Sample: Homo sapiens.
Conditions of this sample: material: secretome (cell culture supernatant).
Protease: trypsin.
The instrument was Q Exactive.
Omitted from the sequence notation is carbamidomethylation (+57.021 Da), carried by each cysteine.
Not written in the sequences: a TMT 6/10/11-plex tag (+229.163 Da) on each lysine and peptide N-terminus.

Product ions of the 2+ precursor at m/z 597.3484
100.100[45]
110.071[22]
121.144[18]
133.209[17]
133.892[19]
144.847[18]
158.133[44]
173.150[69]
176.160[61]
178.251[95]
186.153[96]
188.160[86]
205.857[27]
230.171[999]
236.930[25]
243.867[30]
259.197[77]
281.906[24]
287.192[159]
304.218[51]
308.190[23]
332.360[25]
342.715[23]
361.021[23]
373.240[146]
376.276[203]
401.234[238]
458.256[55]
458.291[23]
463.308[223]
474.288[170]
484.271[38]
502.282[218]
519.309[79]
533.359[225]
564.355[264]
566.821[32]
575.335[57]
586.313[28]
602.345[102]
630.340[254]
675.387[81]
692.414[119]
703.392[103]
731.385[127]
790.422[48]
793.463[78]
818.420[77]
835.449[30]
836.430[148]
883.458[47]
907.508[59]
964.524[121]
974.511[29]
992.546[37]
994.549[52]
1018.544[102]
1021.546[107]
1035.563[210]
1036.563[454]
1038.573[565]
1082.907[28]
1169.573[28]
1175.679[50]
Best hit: GNTQTSK
P(correct): 0.99
PTMs: only the fixed ones; Intensity explained: 53%; Cleavages seen: 6 of 6; Protein: Rab3 GTPase-activating protein non-catalytic subunit (RAB3GAP2, Q9H2M9); Position in protein: 907-913; Protein's organism: Homo sapiens
Matched peaks: 376.276 (y(1)), 463.308 (y(2)), 564.355 (y(3)), 692.414 (y(4)), 793.463 (y(5)), 907.508 (y(6)), 287.192 (b(1)), 401.234 (b(2)), 502.282 (b(3)), 630.340 (b(4)), 731.385 (b(5)), 818.420 (b(6)), 675.387 (y(4)-NH3), 484.271 (b(3)-H2O), 259.197 (a(1)), 373.240 (a(2)), 474.288 (a(3)), 602.345 (a(4)), 703.392 (a(5)), 790.422 (a(6)), 230.171 (intact tag)